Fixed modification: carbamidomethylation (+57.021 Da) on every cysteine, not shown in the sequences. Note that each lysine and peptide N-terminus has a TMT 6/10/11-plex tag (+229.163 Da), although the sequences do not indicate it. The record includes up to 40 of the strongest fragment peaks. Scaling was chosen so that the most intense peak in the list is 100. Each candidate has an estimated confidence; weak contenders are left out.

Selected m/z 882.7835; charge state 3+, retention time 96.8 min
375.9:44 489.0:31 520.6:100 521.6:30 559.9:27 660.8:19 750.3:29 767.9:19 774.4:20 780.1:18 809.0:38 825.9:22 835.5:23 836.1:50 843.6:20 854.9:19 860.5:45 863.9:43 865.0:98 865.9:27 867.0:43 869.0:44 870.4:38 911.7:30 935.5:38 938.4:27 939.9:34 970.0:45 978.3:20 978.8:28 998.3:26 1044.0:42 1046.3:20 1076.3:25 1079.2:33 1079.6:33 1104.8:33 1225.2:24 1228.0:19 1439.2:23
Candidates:
* SDLEMQYETLQ(deam)EELM(ox)ALK (prob. 15%)
* SDLEMQYETLQEELM(ox)ALK isolated at M+1 (prob. 10%)
* SDLEM(ox)QYETLQ(deam)EELMALK (prob. 5%)
* something unlisted (prob. 70%)
Observed mass: 2645.329 Da
Peaks accounted for under the best match:
mz,ion
375.9,y1
489.0,y2
559.9,y3
660.8,y9++
970.0,b14++
978.3,y14-NH3++ or y14-H2O++
1044.0,b15++
1079.2,b16++
1225.2,b8
1439.2,b10

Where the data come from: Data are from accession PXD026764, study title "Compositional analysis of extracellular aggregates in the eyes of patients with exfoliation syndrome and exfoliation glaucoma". This one is from Homo sapiens. Lens capsule and aqueous humor from cataract surgery patients with exfoliation syndrome or exfoliation glaucoma were compared with cataract controls using TMT proteomics. The aim was to define the composition of exfoliation material and find biomarkers. Conditions of this sample: material: lens capsule; fraction: 21% acetonitrile elution step. Protein digestion was performed with trypsin. Fragmentation by CID; spectra measured on Orbitrap Fusion. Fragments were measured at unit resolution, so match them within 0.5 m/z.